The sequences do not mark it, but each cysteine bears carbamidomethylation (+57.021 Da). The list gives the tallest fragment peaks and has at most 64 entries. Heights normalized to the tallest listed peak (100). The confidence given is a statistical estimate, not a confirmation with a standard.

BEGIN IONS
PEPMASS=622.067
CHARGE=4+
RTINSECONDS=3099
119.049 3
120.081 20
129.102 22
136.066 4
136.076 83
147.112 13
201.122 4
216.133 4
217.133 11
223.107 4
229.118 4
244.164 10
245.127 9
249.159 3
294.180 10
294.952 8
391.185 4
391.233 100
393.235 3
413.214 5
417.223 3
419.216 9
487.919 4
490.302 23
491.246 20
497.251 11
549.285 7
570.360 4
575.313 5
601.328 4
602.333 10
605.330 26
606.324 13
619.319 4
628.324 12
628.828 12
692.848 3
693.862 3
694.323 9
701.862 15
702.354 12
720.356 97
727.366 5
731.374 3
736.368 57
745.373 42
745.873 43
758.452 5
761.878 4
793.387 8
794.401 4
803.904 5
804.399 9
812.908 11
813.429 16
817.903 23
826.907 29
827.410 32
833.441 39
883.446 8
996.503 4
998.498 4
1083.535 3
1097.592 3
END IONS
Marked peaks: y1 (147.11); y2 (294.18); y3 (391.23); y4 (490.30); y5 (605.33); y6 (720.36); y7 (833.44); y7^2+ (417.22); y8 (996.50); y9 (1083.54); b5 (570.36); b10^2+ (549.29); b12^2+ (628.32); b12^3+ (419.22); b13^2+ (701.86); b14^2+ (745.37); b14^3+ (497.25); b15^2+ (826.91); b16^2+ (883.45); y1-H2O (129.10); y6-H2O (702.35); b12-H2O^2+ (619.32); b13-H2O^2+ (692.85); b14-H2O^2+ (736.37); b15-H2O^2+ (817.90); int. LD-CO (201.12); int. SK (216.13); int. PF-CO (217.13); int. LD (229.12); int. PF (245.13); imm. F (120.08); imm. Y (136.08); b12^2+ M+1 (628.83); b14^2+ M+1 (745.87); b15^2+ M+1 (827.41)
Peptide: (+42.01)-ASKKLGADFHGTFSYLDDVPFK (near certain, 99%)
Modified residues: acetylation on the N-terminus
Matched intensity: 81%
Backbone bonds with an ion: 12 of 21
Measured neutral mass: 2484.239 Da

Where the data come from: Organism(s): Homo sapiens. Enzyme: trypsin. Fragmentation type: HCD.